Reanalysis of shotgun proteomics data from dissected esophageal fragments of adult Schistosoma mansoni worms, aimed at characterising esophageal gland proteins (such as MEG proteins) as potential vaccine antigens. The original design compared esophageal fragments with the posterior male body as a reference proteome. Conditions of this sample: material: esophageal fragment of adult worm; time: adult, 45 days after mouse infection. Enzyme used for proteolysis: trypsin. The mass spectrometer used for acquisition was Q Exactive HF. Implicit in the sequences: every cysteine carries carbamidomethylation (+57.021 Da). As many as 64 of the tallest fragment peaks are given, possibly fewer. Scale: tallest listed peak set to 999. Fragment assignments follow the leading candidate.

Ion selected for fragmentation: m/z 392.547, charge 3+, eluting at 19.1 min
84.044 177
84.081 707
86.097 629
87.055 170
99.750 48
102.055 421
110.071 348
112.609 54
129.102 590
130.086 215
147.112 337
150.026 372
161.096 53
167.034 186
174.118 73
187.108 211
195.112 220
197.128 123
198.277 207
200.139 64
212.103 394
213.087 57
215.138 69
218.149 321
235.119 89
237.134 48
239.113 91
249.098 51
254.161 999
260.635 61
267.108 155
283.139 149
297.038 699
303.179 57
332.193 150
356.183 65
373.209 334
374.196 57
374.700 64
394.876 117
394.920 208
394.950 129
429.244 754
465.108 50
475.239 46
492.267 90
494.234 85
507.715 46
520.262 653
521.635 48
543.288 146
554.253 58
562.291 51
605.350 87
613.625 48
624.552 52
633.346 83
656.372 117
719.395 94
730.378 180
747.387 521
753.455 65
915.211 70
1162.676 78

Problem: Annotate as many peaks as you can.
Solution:
  147.112 y1 +K
  218.149 y2 +A
  332.193 y3 +N
  429.244 y4 +P
  543.288 y5 +N
  656.372 y6 +I
  254.161 b2 +RP
  520.262 b4 +HE
  260.635 b4 2+
  633.346 b5 +I
  747.387 b6 +N
  374.196 b6 2+
  129.102 y1-H2O
  130.086 y1-NH3
  200.139 y2-H2O
  237.134 b2-NH3
  373.209 b3-H2O
  187.108 b3-H2O 2+
  492.267 a4
  605.350 a5
  719.395 a6
  212.103 int(NP)
  235.119 int(PH)
  239.113 int(HE-CO)
  249.098 int(HE-H2O)
  267.108 int(HE)
  283.139 int(PNA)
  494.234 int(HEIN)
  84.044 imm E-H2O
  84.081 imm K-NH3
  86.097 imm L/I
  87.055 imm N
  102.055 imm E
  110.071 imm H

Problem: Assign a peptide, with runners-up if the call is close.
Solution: RPHEINPNAK, probability 99%

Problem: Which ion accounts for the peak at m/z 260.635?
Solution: m/z 260.635 is assigned as b4 2+, that is, the first 4 residues (RPHE), charge 2+.

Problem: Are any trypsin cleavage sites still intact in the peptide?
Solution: There are none.

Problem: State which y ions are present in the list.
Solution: y1, y2, y3, y4, y5 and y6.